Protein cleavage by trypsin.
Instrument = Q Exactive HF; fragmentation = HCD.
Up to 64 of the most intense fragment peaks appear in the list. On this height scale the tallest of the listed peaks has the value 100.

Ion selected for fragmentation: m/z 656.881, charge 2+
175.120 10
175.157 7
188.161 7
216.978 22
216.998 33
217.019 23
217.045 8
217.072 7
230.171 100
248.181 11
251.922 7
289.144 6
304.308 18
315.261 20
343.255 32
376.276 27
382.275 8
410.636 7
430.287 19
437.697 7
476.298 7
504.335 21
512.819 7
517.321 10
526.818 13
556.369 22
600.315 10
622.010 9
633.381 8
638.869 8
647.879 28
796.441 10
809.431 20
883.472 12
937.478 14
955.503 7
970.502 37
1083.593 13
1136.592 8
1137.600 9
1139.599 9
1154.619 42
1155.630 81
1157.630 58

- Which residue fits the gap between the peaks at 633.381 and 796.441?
  The residue mass of tyrosine (Y) is 163.063, which matches the gap of 163.060.

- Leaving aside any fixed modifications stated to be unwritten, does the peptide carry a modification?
  Yes - a TMT 6/10/11-plex tag on the N-terminus and a TMT 6/10/11-plex tag on K7.

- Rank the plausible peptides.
  [TMT6plex]-LSSYEQK[TMT6plex] (confidence 99%)

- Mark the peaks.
  376.276  y1
504.335  y2
633.381  y3
796.441  y4
883.472  y5
970.502  y6
343.255  b1
430.287  b2
517.321  b3
809.431  b5
937.478  b6
315.261  a1
647.879  precursor-H2O++
230.171  cleaved tag

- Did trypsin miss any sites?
  No, none.

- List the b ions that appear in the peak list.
  b1, b2, b3, b5 and b6.

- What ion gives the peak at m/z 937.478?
  The peak at m/z 937.478 comes from b6, that is, the first 6 residues (LSSYEQ), charge 1+.